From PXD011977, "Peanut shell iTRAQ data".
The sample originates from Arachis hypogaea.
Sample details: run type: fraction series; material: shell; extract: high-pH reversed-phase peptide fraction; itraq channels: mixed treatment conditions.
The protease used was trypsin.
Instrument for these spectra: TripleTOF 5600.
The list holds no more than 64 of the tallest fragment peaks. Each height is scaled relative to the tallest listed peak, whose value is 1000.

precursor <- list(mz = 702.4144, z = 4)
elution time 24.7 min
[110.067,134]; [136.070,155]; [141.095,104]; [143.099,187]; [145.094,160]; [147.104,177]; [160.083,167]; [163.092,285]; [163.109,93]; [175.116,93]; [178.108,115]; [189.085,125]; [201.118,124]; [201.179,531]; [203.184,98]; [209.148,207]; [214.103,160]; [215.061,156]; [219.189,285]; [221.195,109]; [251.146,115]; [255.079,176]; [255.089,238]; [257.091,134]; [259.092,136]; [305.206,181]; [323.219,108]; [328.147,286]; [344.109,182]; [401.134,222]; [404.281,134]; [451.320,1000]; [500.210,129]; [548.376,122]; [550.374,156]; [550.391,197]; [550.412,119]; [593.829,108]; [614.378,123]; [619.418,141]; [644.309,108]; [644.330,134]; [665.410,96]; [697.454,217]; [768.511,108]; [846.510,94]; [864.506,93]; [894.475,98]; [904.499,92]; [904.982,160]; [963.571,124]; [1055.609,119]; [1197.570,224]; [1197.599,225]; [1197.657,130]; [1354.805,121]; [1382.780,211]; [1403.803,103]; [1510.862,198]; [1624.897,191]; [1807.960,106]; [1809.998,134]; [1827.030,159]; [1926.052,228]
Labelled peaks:
m/z 451.320: y1 +K[+304.2054]
m/z 550.391: y2 +V
m/z 697.454: y3 +F
m/z 768.511: y4 +A
m/z 593.829: b9^2+
m/z 1382.780: b11 +PV
m/z 1510.862: b12 +Q
m/z 1624.897: b14 +GG
m/z 1926.052: b17 +TTV
m/z 1055.609: b19^2+ +IA
m/z 904.982: b16-18^2+
Potential peptides:
#1 [+304.2054]-GGNITREPGPVQGGTTVIAFVK[+304.2054], probability 90%
Monoisotopic mass: 2805.5962 Da | Precursor error: +11.5 ppm | Share of listed intensity explained: 25% | Backbone bonds with an ion: 9 of 21 | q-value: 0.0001 | Measured neutral mass: 2805.628 Da